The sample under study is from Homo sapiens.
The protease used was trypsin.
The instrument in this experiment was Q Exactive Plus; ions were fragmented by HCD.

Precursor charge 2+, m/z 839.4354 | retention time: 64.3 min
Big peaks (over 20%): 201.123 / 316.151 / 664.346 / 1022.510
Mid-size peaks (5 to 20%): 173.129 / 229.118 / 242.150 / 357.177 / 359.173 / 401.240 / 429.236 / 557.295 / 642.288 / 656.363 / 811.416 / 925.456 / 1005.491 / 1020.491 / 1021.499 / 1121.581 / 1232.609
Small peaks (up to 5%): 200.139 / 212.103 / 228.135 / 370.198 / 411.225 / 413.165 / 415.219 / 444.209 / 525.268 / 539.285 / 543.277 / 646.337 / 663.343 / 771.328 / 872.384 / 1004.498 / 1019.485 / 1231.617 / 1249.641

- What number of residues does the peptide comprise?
  15 residues in total.

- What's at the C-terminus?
  Lysine, written K.

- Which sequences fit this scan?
  SLDIQVPNFPADETK[Label:2H(4)]
Reliability: near certain, 99%

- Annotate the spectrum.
    664.346 y6
  811.416 y7
  925.456 y8
  1022.510 y9
  1121.581 y10
  1249.641 y11
  201.123 b2
  316.151 b3
  429.236 b4
  557.295 b5
  656.363 b6
  646.337 y6-H2O
  1004.498 y9-H2O
  1005.491 y9-NH3
  1232.609 y11-NH3
  411.225 b4-H2O
  539.285 b5-H2O
  173.129 a2
  401.240 a4
  200.139 QV-CO internal
  212.103 PN internal
  228.135 QV internal
  229.118 LD internal
  242.150 IQ internal
  357.177 DIQ internal
  359.173 PNF internal
  413.165 PADE internal
  642.288 PNFPAD internal

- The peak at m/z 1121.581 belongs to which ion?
  The peak at m/z 1121.581 is the ion y10, which here means the last 10 residues (VPNFPADETK), charge 1+.

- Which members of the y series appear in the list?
  y6, y7, y8, y9, y10 and y11.

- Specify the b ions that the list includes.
  b2, b3, b4, b5 and b6.